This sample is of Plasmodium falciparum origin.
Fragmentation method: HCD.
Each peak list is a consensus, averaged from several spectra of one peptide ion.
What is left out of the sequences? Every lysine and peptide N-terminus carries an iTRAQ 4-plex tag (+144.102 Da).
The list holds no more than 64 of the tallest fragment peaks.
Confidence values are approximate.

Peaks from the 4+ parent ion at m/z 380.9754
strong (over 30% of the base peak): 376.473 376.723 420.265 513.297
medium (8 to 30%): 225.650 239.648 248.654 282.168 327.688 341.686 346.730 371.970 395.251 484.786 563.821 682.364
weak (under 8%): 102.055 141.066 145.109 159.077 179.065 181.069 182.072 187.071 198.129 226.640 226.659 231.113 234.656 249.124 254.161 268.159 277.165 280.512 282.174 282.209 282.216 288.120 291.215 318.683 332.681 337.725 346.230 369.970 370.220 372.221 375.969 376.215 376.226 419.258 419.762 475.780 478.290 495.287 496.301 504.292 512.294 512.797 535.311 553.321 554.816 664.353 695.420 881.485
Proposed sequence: HLTGEFEKK
Assignment confidence: confident
Elemental formula: C61[13C]9H113N16[15N]3O18
Theoretical neutral mass: 1519.8724 Da
Matched intensity: 84%
Bond coverage: 8 of 8
Residues the ladder does not order: none
Ions assigned: [(291.215, "y1"), (282.209, "y2++"), (346.730, "y3++"), (420.265, "y4++"), (280.512, "y4+++"), (484.786, "y5++"), (513.297, "y6++"), (563.821, "y7++"), (376.215, "y7+++"), (282.168, "b1"), (395.251, "b2"), (198.129, "b2++"), (496.301, "b3"), (248.654, "b3++"), (553.321, "b4"), (277.165, "b4++"), (682.364, "b5"), (341.686, "b5++"), (337.725, "y3-H2O++"), (475.780, "y5-H2O++"), (504.292, "y6-H2O++"), (554.816, "y7-H2O++"), (478.290, "b3-H2O"), (239.648, "b3-H2O++"), (535.311, "b4-H2O"), (268.159, "b4-H2O++"), (664.353, "b5-H2O"), (332.681, "b5-H2O++"), (376.473, "parent-H2O++++"), (141.066, "internal TG-H2O"), (159.077, "internal TG"), (187.071, "internal GE"), (288.120, "internal TGE"), (102.055, "imm(E)"), (145.109, "whole tag"), (376.723, "parent-H2O++++ isotope")]